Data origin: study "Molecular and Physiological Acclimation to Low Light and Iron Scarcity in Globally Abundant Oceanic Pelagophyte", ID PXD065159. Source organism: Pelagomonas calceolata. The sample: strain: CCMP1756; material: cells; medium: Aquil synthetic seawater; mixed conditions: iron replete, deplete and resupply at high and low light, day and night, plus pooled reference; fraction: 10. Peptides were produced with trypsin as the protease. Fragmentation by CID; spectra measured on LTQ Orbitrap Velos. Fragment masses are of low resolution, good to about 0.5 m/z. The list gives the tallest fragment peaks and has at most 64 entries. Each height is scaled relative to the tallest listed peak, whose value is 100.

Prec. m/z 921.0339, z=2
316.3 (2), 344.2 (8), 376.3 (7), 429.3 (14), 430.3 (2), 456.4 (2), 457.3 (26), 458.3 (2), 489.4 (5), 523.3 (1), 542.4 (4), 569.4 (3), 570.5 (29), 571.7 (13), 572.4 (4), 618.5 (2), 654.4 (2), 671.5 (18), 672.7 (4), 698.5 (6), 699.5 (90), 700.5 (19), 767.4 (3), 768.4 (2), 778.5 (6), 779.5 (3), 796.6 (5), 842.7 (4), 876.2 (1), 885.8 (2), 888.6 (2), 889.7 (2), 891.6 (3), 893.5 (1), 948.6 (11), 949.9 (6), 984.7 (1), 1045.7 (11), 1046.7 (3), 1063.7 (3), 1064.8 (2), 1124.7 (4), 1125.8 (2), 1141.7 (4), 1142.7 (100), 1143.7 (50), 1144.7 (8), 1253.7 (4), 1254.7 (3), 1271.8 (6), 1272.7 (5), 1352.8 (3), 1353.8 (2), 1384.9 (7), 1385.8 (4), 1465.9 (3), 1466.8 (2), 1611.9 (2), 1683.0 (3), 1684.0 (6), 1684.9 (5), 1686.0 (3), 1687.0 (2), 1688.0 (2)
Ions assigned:
376.3 → y(1)
489.4 → y(2)
618.5 → y(3)
891.6 → y(5)
948.6 → y(6)
1045.7 → y(7)
1142.7 → y(8)
1271.8 → y(9)
1384.9 → y(10)
344.2 → b(2)
457.3 → b(3)
570.5 → b(4)
699.5 → b(5)
796.6 → b(6)
1063.7 → b(9)
1352.8 → b(11)
1465.9 → b(12)
1124.7 → y(8)-H2O
1253.7 → y(9)-H2O
316.3 → a(2)
429.3 → a(3)
542.4 → a(4)
671.5 → a(5)
458.3 → b(3) isotope
700.5 → b(5) isotope
1064.8 → b(9) isotope
1143.7 → y(8) isotope
1272.7 → y(9) isotope
1353.8 → b(11) isotope
1385.8 → y(10) isotope
1466.8 → b(12) isotope
Candidate sequences:
#1 [+229.1629]-GGILEPPGIC[+57.0215]EIK[+229.1629] (0.99)
Modified residues: a TMT 6/10/11-plex tag on the N-terminus, carbamidomethylation on C10 and a TMT 6/10/11-plex tag on K13
Elemental formula: C77[13C]8H143N17[15N]2O23S
Theoretical neutral mass: 1840.0534 Da
Error: -0.1 ppm
Intensity explained: 80%
Backbone bonds with an ion: 11 of 12
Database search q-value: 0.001
From protein: Acetyl-CoA carboxylase (PCAL00307_LOCUS13123, A0A7S4E955)
Residues: 1615-1627